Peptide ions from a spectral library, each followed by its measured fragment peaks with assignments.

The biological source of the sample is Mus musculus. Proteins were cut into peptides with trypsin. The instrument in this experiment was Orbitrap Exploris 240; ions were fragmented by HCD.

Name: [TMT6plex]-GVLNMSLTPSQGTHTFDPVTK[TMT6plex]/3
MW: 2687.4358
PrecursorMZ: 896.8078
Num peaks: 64
110.0698 37 Imm-H
120.0790 3 Imm-F
176.1570 2
193.1053 3
195.0844 2
202.1154 2
228.1018 4
230.1664 20 whole tag
239.1101 8 internal-TH
248.1768 4
287.1871 5 b1
295.1353 2 internal-PSQ-H2O
313.1454 2 internal-PSQ
358.2597 6 a2
370.1659 2 internal-PSQG
376.2697 14 y1
386.2542 12 b2
407.2220 2
453.2018 3
477.3160 21 y2
483.1903 2
499.3363 11 b3
501.2007 5 internal-HTFD
576.3821 5 y3
578.3101 3 y8-H2O^2+
580.2751 3
587.3171 3 y8^2+
613.3778 29 b4
655.4232 2 y4-H2O
659.2674 3
673.4329 100 y4
681.3196 2
691.3041 2
716.4189 5 a5
728.3976 3
744.4145 16 b5
788.4575 12 y5
803.4537 4 a6
813.4330 11 b6-H2O
822.4159 3 y13^2+
827.4229 3
831.4448 30 b6
854.9399 3
863.9493 3
868.4396 2 b15-H2O^2+
877.9449 2
916.5336 7 a7
926.5182 6 b7-H2O
935.5230 13 y6
944.5278 20 b7
953.3964 3
971.4033 6
999.9874 2
1001.5456 7
1008.4906 3 b17^2+
1017.5748 5 a8
1027.5624 4 b8-H2O
1028.5626 4 b8-H2O M+1
1036.5715 13 y7
1045.5729 34 b8
1173.6268 4 y8
1229.6600 2 b10
1414.7312 2 b12
1515.7861 3 b13
Confidence: confident, 99%

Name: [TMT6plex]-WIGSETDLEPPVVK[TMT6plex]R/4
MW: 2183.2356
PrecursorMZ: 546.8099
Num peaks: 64
169.1311 2 internal-PV-CO
171.0739 3
173.1468 2
175.1163 8 y1
176.1569 2
189.0842 3 internal-SE-CO
195.0733 2
197.1253 2 internal-PV
198.1242 2
199.0682 4 internal-SE-H2O
201.1201 7 internal-DL-CO
213.0836 2
215.1355 2 internal-LE-CO
217.0787 8 internal-SE
229.1148 3 internal-DL
230.1664 15 whole tag
243.1301 2 internal-LE
251.1692 9
300.1145 2
308.8730 1 y6^3+
378.7098 1
388.2486 5 a1
392.7076 2
405.7682 2 y5-NH3^2+
414.2805 18 y5^2+
416.2431 23 b1
432.7912 2
433.2701 1
453.8002 2
454.2930 8 y6-NH3^2+
462.3048 2
462.8062 100 y6^2+
500.7425 2
501.3310 4 a2
515.3417 2 y2-NH3
518.3214 8 y7-H2O^2+
527.3266 15 y7^2+
529.3254 15 b2
583.8672 13 y8^2+
586.3459 26 b3
614.4085 2 y3-NH3
631.4365 1 y3
641.3798 10 y9^2+
645.3822 7 a4
653.4443 2 internal-PVVK[TMT6plex]
655.3661 14 b4-H2O
673.3759 19 b4
682.8973 1 y10-H2O^2+
691.9020 7 y10^2+
713.4758 1 y4-NH3
730.4998 2 y4
750.5021 2
766.4805 4
767.4753 6
770.4877 4
774.4218 7 a5
784.4076 2 b5-H2O
802.4161 13 b5
810.5263 5 y5-NH3
827.5524 12 y5
907.5771 3 y6-NH3
924.6035 15 y6
1000.4778 4 b7-H2O
1018.4875 12 b7
Confidence: confident, 99%

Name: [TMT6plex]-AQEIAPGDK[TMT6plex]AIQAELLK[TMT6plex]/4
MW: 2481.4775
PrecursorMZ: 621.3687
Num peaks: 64
110.0698 3
136.0738 18
155.0793 4 internal-PG
200.0997 3 internal-QA
201.0838 5 internal-AE
215.1355 3
230.1665 34 whole tag
248.1765 6
270.1043 5 internal-PGD
279.6539 3
301.2024 7 b1
314.1818 10
322.1974 5
329.1406 4 internal-QAE
330.2655 3
335.7032 9
349.7003 20
376.2700 62 y1
392.2443 13
406.2413 4
429.2591 18 b2
429.2945 3 internal-K[TMT6plex]A
470.2693 6
489.3523 62 y2
529.3096 4
530.3056 18 a3
558.2999 100 b3
601.3407 5 internal-GDK[TMT6plex]A
602.4346 32 y3
627.3571 8 internal-PGDK[TMT6plex]
643.3876 9 a4
656.4082 5
660.3487 4
663.3763 3
670.3956 6
671.3821 54 b4
684.8868 13 b9^2+
698.3911 20 internal-PGDK[TMT6plex]A
706.4073 10
713.4652 3 y4-H2O
714.4238 6 a5
720.4047 29 b10^2+
731.4742 17 y4
736.4700 4 y9^2+
742.4172 49 b5
762.9482 7
776.9459 14 b11^2+
783.4792 5
802.5103 19 y5
811.4744 11 internal-PGDK[TMT6plex]AI
840.9739 12 b12^2+
850.4280 6
871.0205 13 y12^2+
876.4924 6 b13^2+
900.5560 3
912.5563 3 y6-H2O
913.5419 4 y6-NH3
927.0155 4
930.5663 8 y6
939.5307 11
941.0117 11 b14^2+
1010.5666 7
1011.5027 6
1139.6073 6
Confidence: confident, 99%